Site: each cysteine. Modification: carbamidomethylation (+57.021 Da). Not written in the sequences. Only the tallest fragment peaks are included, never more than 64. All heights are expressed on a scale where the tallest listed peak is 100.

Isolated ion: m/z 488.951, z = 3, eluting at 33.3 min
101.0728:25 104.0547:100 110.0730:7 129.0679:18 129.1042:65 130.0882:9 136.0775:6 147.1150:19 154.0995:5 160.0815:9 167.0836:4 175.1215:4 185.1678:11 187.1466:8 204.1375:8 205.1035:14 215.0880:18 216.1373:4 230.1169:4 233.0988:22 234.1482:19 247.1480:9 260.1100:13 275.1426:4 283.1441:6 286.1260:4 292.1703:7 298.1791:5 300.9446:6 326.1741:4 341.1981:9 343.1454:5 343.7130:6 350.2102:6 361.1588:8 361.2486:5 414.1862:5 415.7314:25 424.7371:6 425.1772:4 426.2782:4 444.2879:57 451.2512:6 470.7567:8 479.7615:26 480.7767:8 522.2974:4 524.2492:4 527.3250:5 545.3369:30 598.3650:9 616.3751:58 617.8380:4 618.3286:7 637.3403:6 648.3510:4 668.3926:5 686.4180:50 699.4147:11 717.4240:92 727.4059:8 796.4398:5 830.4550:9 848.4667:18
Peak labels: 147.1150 -> y1 | 361.2486 -> y3 | 130.0882 -> y1-NH3 | 617.8380 -> y11-H2O^2 | 618.3286 -> y11-NH3^2 | 479.7615 -> b9-H2O^2 | 185.1678 -> a2 | 110.0730 -> imm(H)
Proposed peptide: VIQELQGHAQTIK - uncertain, 60%

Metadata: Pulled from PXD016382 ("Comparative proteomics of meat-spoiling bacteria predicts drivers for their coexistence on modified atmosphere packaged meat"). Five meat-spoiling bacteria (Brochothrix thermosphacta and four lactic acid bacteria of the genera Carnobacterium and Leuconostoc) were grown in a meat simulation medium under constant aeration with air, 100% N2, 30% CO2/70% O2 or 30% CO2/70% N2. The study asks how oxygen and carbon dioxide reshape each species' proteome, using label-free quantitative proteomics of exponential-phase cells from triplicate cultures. Recorded for this sample: material: bacterial cells; medium: meat simulation medium; time: exponential growth phase. enzyme=trypsin. Instrument used: Q Exactive HF-X. Fragmentation used: HCD.